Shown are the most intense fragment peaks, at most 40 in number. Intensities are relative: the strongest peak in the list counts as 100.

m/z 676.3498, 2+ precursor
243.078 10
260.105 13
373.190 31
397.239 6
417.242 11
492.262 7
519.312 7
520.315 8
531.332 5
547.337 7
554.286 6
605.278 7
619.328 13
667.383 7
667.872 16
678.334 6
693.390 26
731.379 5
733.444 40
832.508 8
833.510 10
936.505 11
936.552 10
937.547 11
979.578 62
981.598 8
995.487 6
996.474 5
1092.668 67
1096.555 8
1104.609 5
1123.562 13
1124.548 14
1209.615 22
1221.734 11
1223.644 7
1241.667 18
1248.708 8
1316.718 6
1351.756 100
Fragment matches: nothing assigned
Proposed peptide: unassigned

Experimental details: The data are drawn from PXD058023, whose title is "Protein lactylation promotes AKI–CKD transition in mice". Taxon: Mus musculus. Sample details: material: kidney. Digestion protease: trypsin. Acquisition instrument: timsTOF Pro. Fragment m/z values are singly charged equivalents where a charge could be assigned, and as recorded otherwise.